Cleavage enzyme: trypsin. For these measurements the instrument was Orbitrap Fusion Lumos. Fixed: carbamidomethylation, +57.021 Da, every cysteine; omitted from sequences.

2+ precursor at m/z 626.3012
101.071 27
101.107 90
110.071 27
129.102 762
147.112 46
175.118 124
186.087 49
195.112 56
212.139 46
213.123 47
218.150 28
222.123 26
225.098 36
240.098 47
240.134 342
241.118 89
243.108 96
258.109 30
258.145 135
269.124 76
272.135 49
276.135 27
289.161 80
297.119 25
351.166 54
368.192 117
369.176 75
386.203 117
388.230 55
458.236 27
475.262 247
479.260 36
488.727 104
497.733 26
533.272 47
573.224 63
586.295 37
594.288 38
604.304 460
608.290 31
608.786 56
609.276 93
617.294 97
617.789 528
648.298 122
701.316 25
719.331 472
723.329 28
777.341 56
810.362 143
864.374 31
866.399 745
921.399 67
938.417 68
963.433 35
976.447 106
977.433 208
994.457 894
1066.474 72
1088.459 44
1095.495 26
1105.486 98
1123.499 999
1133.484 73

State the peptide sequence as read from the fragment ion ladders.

The precursor is at m/z 626.3012, its charge is 2+, and its neutral mass is 1250.588 Da.

The y series goes from the C-terminus, and its starting value is water plus a proton (19.018):
y1 175.118: +156.100 = R
y2 289.161: +114.043 = N
y3 388.230: +99.069 = V
y4 475.262: +87.032 = S
y5 604.304: +129.042 = E
y6 719.331: +115.027 = D
y7 866.399: +147.068 = F
y8 994.457: +128.058 = Q
y9 1123.499: +129.042 = E
The whole peptide (MH+) lies 128.10 above the last y ion, matching K

b series read N-terminus first; origin at a proton (1.007):
b2 258.145: +257.138 = a gap that fits E + K, or R + T (order open)
b3 386.203: +128.058 = Q
b4 533.272: +147.069 = F
b5 648.298: +115.026 = D
b6 777.341: +129.043 = E
b7 864.374: +87.033 = S
b8 963.433: +99.059 = V
From the last b ion to the whole peptide (MH+, less water): 270.15 = a gap that fits N + R (order open)

The peptide that matches is KEQFDESVNR, with a calculated mass of 1250.589 Da.

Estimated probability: 0.99
Fragment ions: y1 (175.12), y2 (289.16), y3 (388.23), y4 (475.26), y5 (604.30), y6 (719.33), y7 (866.40), y8 (994.46), y8^2 (497.73), y9 (1123.50), b2 (258.15), b3 (386.20), b4 (533.27), b5 (648.30), b6 (777.34), b7 (864.37), b8 (963.43), y2-NH3 (272.14), y4-NH3 (458.24), y5-H2O (586.30), y6-H2O (701.32), y6-H2O^2 (351.17), y8-H2O (976.45), y8-NH3 (977.43), y8-H2O^2 (488.73), y9-H2O (1105.49), b2-H2O (240.13), b2-NH3 (241.12), b3-H2O (368.19), b3-NH3 (369.18), a1 (101.11), p-H2O^2 (617.29), p-NH3^2 (617.79), int(EQ-H2O) (240.10), int(EQ) (258.11), int(QF) (276.14), immonium Q (101.07)
Likely also present: ANGAQSEDNFAK, 2+, precursor 626.28. Ions: y1 (147.11), b2 (186.09), y2 (218.15), b3 (243.11), y4 (479.26), y5 (594.29), y6 (723.33), y7 (810.36), y8 (938.42), y10 (1066.47)